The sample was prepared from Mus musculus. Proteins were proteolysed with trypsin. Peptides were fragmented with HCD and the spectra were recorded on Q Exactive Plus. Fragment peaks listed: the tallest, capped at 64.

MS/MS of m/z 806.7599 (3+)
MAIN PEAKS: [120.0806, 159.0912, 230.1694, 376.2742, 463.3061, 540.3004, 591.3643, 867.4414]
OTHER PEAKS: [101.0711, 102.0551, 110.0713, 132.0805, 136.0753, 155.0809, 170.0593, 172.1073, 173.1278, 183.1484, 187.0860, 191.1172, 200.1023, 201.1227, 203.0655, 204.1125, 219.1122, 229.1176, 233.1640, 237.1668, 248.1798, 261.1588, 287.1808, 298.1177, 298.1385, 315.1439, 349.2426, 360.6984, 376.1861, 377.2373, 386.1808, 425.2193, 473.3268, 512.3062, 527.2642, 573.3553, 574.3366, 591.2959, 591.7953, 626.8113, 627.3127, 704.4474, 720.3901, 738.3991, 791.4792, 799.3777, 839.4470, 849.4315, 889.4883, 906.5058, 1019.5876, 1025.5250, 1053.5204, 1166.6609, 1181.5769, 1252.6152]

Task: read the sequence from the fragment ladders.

The precursor at m/z 806.7599, charge 3+, has a neutral mass of 2417.258 Da.

y ladder as read from the C-terminus, with water plus a proton (19.018) as the base:
y1 376.2742: +357.2564 = K(+229.16)
y2 463.3061: +87.0319 = S
y3 591.3643: +128.0582 = Q
y4 704.4474: +113.0831 = L/I
y5 791.4792: +87.0318 = S
y6 906.5058: +115.0266 = D
y7 1019.5876: +113.0818 = L/I
y8 1166.6609: +147.0733 = F
From the final y ion to the full peptide (MH+): 1251.60 = a stretch of undetermined residues

From the N-terminus, the b series, with one proton (1.007) as its origin:
b1 377.2373: +376.2300 = F with the terminal +229.16
b2 540.3004: +163.0631 = Y
b4 738.3991: +198.0987 = a gap that fits P + T (order open)
b5 867.4414: +129.0423 = E
b6 1053.5204: +186.0790 = W
b7 1181.5769: +128.0565 = Q
b8 1252.6152: +71.0383 = A

Partial sequence: [TMT6plex]-FY{198.0987}EWQAFLDSLQSK[TMT6plex]. I and L are not distinguished.

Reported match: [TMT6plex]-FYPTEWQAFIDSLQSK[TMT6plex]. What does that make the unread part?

The gap of 198.0987 is PT, calculated 198.100.
The peptide's calculated mass is 2417.267 Da.

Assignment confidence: high
What each peak is: 101.0711: Q immonium; 102.0551: E immonium; 120.0806: F immonium; 136.0753: Y immonium; 159.0912: W immonium; 172.1073: QA-28 internal; 173.1278: SL-28 internal; 191.1172: AF-28 internal; 200.1023: QA internal; 201.1227: SL internal; 203.0655: DS internal; 219.1122: AF internal; 229.1176: ID internal; 230.1694: cleaved tag; 233.1640: FI-28 internal; 261.1588: FI internal; 287.1808: y3-18^2; 315.1439: WQ internal; 349.2426: a1; 376.1861: FID internal; 376.2742: y1; 377.2373: b1; 386.1808: WQA internal; 463.3061: y2; 512.3062: a2; 540.3004: b2; 573.3553: y3-18; 574.3366: y3-17; 591.3643: y3; 704.4474: y4; 720.3901: b4-18; 738.3991: b4; 791.4792: y5; 839.4470: a5; 849.4315: b5-18; 867.4414: b5; 906.5058: y6; 1019.5876: y7; 1025.5250: a6; 1053.5204: b6; 1166.6609: y8; 1181.5769: b7; 1252.6152: b8